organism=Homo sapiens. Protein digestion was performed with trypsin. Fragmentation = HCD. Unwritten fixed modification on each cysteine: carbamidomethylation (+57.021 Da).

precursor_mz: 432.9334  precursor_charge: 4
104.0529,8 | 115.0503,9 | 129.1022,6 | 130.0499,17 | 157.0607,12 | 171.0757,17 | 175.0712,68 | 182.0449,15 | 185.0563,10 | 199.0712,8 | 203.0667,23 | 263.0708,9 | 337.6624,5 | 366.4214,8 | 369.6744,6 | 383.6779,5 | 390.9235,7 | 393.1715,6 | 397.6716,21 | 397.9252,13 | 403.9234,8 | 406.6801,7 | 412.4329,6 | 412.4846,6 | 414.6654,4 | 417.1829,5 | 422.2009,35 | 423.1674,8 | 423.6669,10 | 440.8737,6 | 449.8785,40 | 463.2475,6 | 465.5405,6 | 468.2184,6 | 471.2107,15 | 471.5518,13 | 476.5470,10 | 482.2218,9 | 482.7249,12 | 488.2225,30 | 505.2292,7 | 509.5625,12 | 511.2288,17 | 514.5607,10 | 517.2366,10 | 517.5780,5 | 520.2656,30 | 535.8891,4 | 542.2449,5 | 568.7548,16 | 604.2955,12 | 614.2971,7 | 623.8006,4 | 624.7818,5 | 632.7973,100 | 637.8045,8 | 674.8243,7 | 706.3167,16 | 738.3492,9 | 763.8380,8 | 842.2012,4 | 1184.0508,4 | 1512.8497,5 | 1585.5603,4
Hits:
  DSDM(ox)GSRPESMGCRK [99%]
PTMs: oxidation on M4; Monoisotopic mass: 1727.7025 Da; Explained intensity: 47%; Measured neutral mass: 1727.704 Da; Residues the ladder does not order: D1-S2, S6-R7, P8-E9, S10-M11, C13-K15
Ion assignments:
104.0529	imm(M)
129.1022	y1-H2O
175.0712	a2
185.0563	b2-H2O
203.0667	b2
263.0708	int DM(ox)
369.6744	y6 2+
422.2009	y11 3+
463.2475	y3
471.2107	y12 3+
482.7249	y8 2+
509.5625	y13 3+
520.2656	y4
604.2955	y10 2+
623.8006	y11-H2O 2+
632.7973	y11 2+
706.3167	y12 2+
738.3492	y6
763.8380	y13 2+